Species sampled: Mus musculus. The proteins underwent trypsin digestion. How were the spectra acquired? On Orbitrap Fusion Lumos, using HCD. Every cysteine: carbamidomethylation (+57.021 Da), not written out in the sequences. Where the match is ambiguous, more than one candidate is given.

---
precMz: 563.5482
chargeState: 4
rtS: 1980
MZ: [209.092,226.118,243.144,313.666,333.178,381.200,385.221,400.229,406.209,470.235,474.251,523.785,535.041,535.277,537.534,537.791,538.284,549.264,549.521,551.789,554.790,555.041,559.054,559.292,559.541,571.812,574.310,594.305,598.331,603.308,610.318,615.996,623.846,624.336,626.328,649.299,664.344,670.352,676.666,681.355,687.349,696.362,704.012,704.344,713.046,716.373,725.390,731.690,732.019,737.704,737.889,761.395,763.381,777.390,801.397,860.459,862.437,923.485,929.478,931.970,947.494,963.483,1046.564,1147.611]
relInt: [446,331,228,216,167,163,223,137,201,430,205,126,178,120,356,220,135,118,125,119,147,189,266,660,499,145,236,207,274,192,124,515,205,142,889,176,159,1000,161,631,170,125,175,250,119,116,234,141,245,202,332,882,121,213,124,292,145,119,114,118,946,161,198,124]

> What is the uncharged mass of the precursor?
(m/z − 1.00728) × 4 = 2250.164 Da.

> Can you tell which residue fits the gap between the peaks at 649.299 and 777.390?
Difference 128.091, in line with lysine (K) (residue mass 128.095).

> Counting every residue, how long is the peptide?
It has 20 residues.

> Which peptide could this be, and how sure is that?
{"NKYGGEKIDVTVSVYKHGEK": "high, 99%"}

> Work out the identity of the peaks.
333.178,y3
470.235,y4
598.331,y5
761.395,y6
381.200,y6++
860.459,y7
947.494,y8
474.251,y8++
1046.564,y9
523.785,y9++
1147.611,y10
574.310,y10++
623.846,y11++
681.355,y12++
923.485,y17++
615.996,y17+++
670.352,y18+++
713.046,y19+++
535.041,y19++++
243.144,b2
406.209,b3
649.299,b6
777.390,b7
603.308,b11++
696.362,b13++
929.478,y8-H2O
226.118,b2-NH3
594.305,b11-H2O++
687.349,b13-H2O++
559.292,parent-NH3++++
559.541,parent-NH3++++ iso1